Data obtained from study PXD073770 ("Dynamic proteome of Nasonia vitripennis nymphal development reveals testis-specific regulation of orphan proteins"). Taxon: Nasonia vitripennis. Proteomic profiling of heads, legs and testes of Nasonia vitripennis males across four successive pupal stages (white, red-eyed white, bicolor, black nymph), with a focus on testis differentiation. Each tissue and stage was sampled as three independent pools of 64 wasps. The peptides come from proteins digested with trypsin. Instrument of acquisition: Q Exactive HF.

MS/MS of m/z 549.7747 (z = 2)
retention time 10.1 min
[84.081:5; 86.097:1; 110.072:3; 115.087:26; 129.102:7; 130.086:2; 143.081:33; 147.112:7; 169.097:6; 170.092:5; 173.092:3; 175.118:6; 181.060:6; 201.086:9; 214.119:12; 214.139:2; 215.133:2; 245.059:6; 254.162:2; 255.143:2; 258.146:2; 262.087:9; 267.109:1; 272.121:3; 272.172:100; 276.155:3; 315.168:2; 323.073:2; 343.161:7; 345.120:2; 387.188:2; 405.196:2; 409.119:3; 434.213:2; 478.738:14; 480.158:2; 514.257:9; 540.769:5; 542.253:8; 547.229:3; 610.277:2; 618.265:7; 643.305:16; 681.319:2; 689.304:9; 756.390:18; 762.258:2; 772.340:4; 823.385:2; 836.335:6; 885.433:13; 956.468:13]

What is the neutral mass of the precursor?
The m/z less the proton mass (1.00728), all multiplied by 2, is 1097.535 Da.

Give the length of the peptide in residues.
A total of 10 residues.

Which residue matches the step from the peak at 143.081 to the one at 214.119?
They sit 71.038 apart, and that matches alanine (A) (residue mass 71.037).

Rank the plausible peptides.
{"AAAEITHEEK": "secure, 99%"}

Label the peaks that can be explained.
84.08 is immonium K-NH3, 86.10 is immonium L/I, 110.07 is immonium H, 115.09 is a2, 129.10 is y1-H2O, 130.09 is y1-NH3, 143.08 is b2, 147.11 is y1, 173.09 is internal-AE-CO, 201.09 is internal-AE, 214.12 is b3, 258.15 is y2-H2O, 267.11 is internal-HE, 276.16 is y2, 315.17 is a4, 343.16 is b4, 387.19 is y3-H2O, 405.20 is y3, 434.21 is y7-H2O^2, 478.74 is y8^2, 514.26 is y9^2, 540.77 is parent-H2O^2, 542.25 is y4, 643.31 is y5, 756.39 is y6, 823.39 is b8, 885.43 is y7, 956.47 is y8
Probable second peptide in the scan: NM(+15.99)M(+15.99)AAC(+57.02)DPR (2+), giving 175.12 is y1, 262.09 is b2, 272.17 is y2, 409.12 is b3, 480.16 is b4, 547.23 is y4, 618.27 is y5, 689.30 is y6, 836.34 is y7